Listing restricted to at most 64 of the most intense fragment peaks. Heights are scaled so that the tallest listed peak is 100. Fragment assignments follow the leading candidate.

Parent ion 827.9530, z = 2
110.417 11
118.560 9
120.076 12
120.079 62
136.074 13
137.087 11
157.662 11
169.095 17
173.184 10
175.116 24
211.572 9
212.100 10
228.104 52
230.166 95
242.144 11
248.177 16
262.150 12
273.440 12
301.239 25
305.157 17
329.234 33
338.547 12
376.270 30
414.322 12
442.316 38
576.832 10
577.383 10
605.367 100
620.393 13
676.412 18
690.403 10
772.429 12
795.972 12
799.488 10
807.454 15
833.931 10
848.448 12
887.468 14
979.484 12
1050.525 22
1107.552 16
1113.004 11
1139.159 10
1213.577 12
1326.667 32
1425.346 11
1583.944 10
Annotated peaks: 175.116 is y1 +R, 605.367 is y5, 848.448 is y8 +AGD, 979.484 is y9 +M, 1050.525 is y10 +A, 1213.577 is y11 +Y, 1326.667 is y12 +I, 329.234 is b1 +(tmt)-V, 442.316 is b2 +I, 676.412 is b4 +YA, 807.454 is b5 +M, 1107.552 is b9, 305.157 is y2-NH3, 301.239 is a1, 414.322 is a2, 577.383 is a3, 120.079 is imm. F, 136.074 is imm. Y, 230.166 is cleaved tag
Best hit: (tmt)-VIYAMAGDGLLFR
Confidence in the match: near certain, 99%
Chemical formula: C74[13C]4H124N17[15N]O19S
Calculated monoisotopic mass: 1653.9115 Da
Mass error: -12.1 ppm
Bond coverage: 8 of 12
Protein: Solute carrier family 7 member 14 (Slc7a14, Q8BXR1)
Taxon: Mus musculus
Precursor neutral mass: 1653.891 Da

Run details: Organism: Mus musculus. Experimental condition: run type: fraction series; material: striatum; mixed conditions: vehicle + L-dopa and sitagliptin + L-dopa; fraction: fraction 03. Digestion protease: trypsin. MS/MS on Orbitrap Exploris 240, fragmentation by HCD.